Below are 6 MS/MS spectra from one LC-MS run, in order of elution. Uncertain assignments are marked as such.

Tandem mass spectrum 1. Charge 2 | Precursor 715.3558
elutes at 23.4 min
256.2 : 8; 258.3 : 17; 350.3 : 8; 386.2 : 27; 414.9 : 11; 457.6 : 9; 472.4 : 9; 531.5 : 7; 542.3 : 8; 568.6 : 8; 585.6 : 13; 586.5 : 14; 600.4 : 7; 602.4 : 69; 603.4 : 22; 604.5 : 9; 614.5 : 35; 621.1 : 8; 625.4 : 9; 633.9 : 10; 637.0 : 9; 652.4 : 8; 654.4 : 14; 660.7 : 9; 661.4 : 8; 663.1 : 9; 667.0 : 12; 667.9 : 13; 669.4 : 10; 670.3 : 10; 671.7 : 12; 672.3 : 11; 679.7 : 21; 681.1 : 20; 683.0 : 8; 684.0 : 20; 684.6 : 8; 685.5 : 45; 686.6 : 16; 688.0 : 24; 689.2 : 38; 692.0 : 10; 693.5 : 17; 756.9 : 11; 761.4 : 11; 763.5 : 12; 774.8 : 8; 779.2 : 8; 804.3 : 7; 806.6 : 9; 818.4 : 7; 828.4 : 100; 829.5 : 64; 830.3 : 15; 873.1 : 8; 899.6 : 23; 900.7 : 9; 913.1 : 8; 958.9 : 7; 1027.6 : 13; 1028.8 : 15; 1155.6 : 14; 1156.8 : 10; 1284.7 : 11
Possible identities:
- (cam)-REEAAVDAQQQK - 35%
- REE(cam)AAVDAQQQK - 15%
- RE(cam)EAAVDAQQQK - 15%
- none of these - 35%
Too few site-determining ions to place the modification firmly.
Ion assignments under the best match: 258.3 y2-NH3; 350.3 y6-H2O 2+; 414.9 b7 2+; 472.4 b3; 531.5 y4; 602.4 y5; 603.4 y5 iso1; 614.5 b5; 685.5 a6; 828.4 b7; 829.5 b7 iso1; 899.6 b8; 900.7 b8 iso1; 1027.6 b9; 1155.6 b10; 1156.8 b10 iso1

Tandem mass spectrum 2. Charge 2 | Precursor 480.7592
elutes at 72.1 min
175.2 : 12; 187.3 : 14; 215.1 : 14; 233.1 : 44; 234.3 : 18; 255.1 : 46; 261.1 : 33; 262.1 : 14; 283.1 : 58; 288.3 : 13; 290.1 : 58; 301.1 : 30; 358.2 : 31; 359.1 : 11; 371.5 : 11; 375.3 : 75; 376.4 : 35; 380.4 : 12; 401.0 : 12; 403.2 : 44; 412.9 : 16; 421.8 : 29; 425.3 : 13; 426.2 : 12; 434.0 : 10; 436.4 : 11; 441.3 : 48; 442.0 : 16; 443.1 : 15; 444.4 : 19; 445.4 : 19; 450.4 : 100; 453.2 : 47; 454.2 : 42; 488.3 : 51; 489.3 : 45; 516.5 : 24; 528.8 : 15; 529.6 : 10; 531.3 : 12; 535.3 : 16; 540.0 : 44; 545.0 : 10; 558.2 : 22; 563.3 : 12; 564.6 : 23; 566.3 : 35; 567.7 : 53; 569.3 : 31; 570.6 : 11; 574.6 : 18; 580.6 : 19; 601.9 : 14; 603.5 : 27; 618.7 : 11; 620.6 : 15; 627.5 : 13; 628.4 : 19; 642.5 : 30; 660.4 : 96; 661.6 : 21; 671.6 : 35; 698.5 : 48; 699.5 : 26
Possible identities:
- (carb)-GTVGSILDR - 85%
- none of these - 15%
PTMs: carbamylation on the N-terminus; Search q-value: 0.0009; Species: Homo sapiens
Ion assignments: 175.2 y1; 283.1 b3-H2O; 290.1 y2; 301.1 b3; 358.2 b4; 359.1 b4 iso1; 380.4 y7 2+; 403.2 y3; 558.2 b6; 660.4 y6; 661.6 y6 iso1

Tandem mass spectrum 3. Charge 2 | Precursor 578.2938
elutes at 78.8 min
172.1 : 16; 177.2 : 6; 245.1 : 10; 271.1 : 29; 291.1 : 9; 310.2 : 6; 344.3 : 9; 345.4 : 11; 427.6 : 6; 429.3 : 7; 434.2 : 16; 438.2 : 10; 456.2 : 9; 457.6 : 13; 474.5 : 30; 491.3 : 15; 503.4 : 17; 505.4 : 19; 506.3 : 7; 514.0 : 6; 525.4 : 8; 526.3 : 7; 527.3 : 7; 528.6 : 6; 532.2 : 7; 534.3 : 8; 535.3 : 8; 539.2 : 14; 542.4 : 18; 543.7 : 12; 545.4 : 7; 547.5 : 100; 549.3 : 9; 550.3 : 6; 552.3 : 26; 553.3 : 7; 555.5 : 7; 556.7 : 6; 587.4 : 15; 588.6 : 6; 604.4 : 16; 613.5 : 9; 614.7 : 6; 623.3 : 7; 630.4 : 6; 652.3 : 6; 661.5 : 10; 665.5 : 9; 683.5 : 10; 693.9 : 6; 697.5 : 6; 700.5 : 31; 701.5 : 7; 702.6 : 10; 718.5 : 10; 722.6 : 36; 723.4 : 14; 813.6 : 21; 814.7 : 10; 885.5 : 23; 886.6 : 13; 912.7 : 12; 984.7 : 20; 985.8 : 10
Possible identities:
- (carb)-QVYGLNFGSK - 90%
PTMs: carbamylation on the N-terminus; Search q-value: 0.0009; Species: Homo sapiens
Ion assignments: 172.1 b1; 271.1 b2; 291.1 y3; 434.2 b3; 438.2 y4; 491.3 b4; 534.3 y5-H2O; 535.3 y5-NH3; 552.3 y5; 553.3 y5 iso1; 587.4 b5-NH3; 604.4 b5; 665.5 y6; 700.5 b6-H2O; 718.5 b6; 722.6 y7; 723.4 y7 iso1; 885.5 y8; 886.6 y8 iso1; 984.7 y9; 985.8 y9 iso1

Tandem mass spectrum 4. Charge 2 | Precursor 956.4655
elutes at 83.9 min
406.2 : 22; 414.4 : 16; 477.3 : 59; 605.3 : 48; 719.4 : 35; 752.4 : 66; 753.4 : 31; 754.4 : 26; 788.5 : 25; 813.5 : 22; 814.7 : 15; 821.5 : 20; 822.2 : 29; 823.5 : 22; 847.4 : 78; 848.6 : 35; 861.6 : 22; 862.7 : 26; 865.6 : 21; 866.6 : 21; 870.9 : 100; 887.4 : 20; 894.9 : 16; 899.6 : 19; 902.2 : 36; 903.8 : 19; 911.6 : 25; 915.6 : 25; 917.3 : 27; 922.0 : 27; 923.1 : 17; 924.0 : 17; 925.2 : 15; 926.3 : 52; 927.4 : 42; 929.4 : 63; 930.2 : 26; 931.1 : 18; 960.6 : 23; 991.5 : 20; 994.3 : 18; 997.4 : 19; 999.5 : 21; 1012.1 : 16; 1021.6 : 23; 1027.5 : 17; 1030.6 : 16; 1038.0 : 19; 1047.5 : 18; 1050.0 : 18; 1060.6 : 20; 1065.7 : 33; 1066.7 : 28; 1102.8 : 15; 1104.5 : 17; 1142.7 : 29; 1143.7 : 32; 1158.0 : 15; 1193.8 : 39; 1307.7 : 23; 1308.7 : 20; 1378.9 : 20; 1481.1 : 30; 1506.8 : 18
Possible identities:
- (cam)-DPYTGQQISLFQAMQK - 65%
- D(cam)PYTGQQISLFQAMQK - 5%
- none of these - 30%
Too few site-determining ions to place the modification firmly.
Ion assignments under the best match: 406.2 y3; 477.3 y4; 605.3 y5; 719.4 b6; 752.4 y6; 753.4 y6 iso1; 822.2 y14 2+; 847.4 b7; 848.6 b7 iso1; 865.6 y7; 960.6 b8; 1047.5 b9; 1065.7 y9; 1066.7 y9 iso1; 1142.7 b10-H2O; 1193.8 y10; 1307.7 b11; 1308.7 b11 iso1; 1378.9 y12; 1506.8 b13

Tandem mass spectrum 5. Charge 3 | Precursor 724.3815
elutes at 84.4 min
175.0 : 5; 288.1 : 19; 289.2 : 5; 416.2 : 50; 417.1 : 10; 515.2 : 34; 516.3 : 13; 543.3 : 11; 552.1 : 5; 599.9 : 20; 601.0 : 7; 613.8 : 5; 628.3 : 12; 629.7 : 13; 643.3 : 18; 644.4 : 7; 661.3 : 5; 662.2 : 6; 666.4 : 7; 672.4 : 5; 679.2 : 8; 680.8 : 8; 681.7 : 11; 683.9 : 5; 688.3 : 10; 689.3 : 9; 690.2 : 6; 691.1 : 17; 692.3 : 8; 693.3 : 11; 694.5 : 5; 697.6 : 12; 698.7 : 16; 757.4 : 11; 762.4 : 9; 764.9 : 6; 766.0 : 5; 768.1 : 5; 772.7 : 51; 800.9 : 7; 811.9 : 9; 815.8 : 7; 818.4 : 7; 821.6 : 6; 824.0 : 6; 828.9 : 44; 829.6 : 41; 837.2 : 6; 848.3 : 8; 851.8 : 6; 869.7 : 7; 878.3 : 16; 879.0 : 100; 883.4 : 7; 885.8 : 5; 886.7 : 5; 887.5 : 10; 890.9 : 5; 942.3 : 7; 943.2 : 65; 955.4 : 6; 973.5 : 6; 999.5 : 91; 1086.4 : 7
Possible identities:
- (cam)-RQLEESVDALSEELVQLR - 25%
- RQLE(cam)ESVDALSEELVQLR - 20%
- RQLEE(cam)SVDALSEELVQLR - 20%
- RQLEESVD(cam)ALSEELVQLR - 10%
- none of these - 25%
Too few site-determining ions to place the modification firmly.
Ion assignments under the best match: 175.0 y1; 288.1 y2; 416.2 y3; 417.1 y3 iso1; 515.2 y4; 516.3 y4 iso1; 543.3 b9 2+; 599.9 b10 2+; 628.3 y5; 643.3 b11 2+; 698.7 b12-H2O 2+; 757.4 y6; 772.7 b13 2+; 828.9 b14 2+; 878.3 b15 2+; 942.3 b16 2+; 955.4 y8-H2O; 973.5 y8; 1086.4 y9

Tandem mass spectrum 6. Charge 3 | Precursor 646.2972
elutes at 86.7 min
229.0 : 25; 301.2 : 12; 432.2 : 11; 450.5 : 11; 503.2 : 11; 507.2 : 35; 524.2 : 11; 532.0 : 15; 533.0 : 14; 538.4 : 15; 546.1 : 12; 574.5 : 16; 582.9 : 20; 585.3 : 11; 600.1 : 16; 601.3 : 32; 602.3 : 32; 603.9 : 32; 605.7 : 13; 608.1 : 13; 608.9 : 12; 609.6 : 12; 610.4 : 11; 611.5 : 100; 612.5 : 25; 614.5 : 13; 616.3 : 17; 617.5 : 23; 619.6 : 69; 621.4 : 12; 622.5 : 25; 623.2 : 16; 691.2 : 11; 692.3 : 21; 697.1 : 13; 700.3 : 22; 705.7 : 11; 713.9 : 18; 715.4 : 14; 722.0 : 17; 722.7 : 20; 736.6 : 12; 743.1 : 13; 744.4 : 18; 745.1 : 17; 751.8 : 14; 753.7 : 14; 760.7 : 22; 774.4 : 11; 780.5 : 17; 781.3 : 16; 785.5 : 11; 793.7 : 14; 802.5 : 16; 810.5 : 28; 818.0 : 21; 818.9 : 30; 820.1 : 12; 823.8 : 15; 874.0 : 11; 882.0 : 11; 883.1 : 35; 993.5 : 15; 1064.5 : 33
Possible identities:
- (carb)-EQMAQQLAEETQGFQR - 90%
PTMs: carbamylation on the N-terminus; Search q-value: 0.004; Species: Homo sapiens
Ion assignments: 301.2 b2; 432.2 b3 or y3-H2O; 503.2 b4; 507.2 y4; 601.3 b10 2+; 744.4 b13 2+ or y13-H2O 2+; 753.7 y13 2+; 818.0 b14 2+; 818.9 y14 2+; 882.0 b15 2+; 883.1 y15 2+

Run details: The sample material stems from Homo sapiens. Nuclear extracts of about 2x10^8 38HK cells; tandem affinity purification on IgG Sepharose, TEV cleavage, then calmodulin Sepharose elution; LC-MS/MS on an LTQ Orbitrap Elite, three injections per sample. Recorded for this sample: strain: 38HK (HPV38 E6/E7-transformed keratinocytes); material: nuclear protein extract; extract: tandem affinity purification (IgG then calmodulin). Proteolytic enzyme: trypsin. MS/MS on LTQ Orbitrap Elite, fragmentation by CID. Fragment tolerance: 0.5 m/z.